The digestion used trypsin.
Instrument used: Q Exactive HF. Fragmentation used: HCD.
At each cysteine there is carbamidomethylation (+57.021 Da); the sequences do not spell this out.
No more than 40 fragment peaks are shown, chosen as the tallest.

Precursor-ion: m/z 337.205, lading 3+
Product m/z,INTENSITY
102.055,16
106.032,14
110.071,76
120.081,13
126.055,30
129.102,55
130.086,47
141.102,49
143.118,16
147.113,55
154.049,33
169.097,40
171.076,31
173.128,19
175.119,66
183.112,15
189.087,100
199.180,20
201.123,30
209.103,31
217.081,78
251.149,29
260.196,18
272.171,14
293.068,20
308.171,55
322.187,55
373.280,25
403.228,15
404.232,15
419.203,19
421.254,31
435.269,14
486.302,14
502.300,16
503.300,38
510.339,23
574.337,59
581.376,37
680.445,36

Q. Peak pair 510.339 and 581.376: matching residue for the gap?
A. Here the gap is 71.037, a match for alanine (A) with its residue mass of 71.037.

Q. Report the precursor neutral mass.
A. The m/z less the proton mass (1.00728), all multiplied by 3, is 1008.593 Da.

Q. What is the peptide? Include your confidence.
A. {"LSEVAHLLK": "firm, 99%"}

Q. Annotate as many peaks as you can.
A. {"110.07": "H immonium", "129.10": "y1-H2O", "322.19": "internal AHL", "147.11": "y1", "308.17": "internal VAH", "130.09": "y1-NH3", "581.38": "y5", "680.45": "y6", "421.25": "internal VAHL", "201.12": "b2", "373.28": "y3", "510.34": "y4", "173.13": "a2", "260.20": "y2", "102.06": "E immonium", "183.11": "b2-H2O", "435.27": "internal AHLL"}

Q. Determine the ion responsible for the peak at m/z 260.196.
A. For m/z 260.196, the assignment is y2: the last 2 residues (LK), charge 1+.

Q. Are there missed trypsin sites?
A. Missed sites: 0.